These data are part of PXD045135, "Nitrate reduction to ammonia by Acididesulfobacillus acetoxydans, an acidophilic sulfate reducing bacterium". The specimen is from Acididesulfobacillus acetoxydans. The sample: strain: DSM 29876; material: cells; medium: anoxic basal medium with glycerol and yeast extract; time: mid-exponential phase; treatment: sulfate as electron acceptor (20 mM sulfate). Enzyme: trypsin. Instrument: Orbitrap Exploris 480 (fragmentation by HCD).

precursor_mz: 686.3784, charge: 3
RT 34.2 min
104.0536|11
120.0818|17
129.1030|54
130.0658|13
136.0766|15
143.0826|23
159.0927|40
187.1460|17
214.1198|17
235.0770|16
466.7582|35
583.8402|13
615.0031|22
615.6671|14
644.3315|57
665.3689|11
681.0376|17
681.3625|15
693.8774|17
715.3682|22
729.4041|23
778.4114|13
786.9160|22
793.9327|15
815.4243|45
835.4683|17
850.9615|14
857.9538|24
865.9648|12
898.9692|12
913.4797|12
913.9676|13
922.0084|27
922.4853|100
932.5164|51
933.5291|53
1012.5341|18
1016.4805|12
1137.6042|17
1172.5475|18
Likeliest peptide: AAALGYSHALGIPFEEGLIK (90%)
Modified residues: none | Theoretical neutral mass: 2056.0993 Da | Explained intensity: 29% | Cleavages seen: 7 of 19 | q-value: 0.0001 | From protein: Amidophosphoribosyltransferase (purF, A0A8S0X4Q0) | Location: 296-315 | Order not shown by the fragments: G5-G11, F14-G17, L18-K20
Annotated peaks:
187.1460 → y3 2+
835.4683 → y7
932.5164 → y8
466.7582 → y8 2+
865.9648 → y16 2+
143.0826 → b2
214.1198 → b3
1012.5341 → b11
129.1030 → y1-H2O
120.0818 → Imm-F
136.0766 → Imm-Y